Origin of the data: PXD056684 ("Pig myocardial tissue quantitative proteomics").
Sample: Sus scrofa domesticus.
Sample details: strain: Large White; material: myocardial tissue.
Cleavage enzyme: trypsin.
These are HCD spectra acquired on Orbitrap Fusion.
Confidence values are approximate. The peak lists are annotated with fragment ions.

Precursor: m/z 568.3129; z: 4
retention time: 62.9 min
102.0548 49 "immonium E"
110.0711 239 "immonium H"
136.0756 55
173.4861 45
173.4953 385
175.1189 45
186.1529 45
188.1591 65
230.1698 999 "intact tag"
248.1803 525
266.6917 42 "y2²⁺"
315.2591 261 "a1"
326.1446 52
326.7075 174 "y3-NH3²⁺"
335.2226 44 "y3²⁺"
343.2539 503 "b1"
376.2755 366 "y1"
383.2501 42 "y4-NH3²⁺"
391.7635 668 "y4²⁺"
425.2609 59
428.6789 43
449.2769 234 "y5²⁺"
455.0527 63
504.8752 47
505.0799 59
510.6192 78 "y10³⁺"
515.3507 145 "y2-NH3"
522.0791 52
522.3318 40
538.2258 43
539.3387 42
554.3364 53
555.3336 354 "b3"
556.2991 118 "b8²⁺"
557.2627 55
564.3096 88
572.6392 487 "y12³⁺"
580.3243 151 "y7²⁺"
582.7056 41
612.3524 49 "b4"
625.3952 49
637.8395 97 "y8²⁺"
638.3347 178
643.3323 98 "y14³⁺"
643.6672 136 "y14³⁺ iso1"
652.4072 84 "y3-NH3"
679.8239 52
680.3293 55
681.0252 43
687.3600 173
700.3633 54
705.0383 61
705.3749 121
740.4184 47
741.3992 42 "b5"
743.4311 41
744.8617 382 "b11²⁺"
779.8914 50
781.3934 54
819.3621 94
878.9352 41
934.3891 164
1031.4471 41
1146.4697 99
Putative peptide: [TMT6plex]-IPDGERVDFDDIHRK[TMT6plex]
Assignment confidence: firm
Next best: none found
PTMs: a TMT 6/10/11-plex tag on the N-terminus and a TMT 6/10/11-plex tag on K15
Chemical formula: C94[13C]8H162N26[15N]2O30
Theoretical neutral mass: 2269.2221 Da
Precursor error: +0.2 ppm
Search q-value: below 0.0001
Protein match: Troponin T, cardiac muscle (Tnnt2, H8WGD3)
Taxon: Sus scrofa
Residues the ladder does not order: P2-D3, R6-V7, F9-D10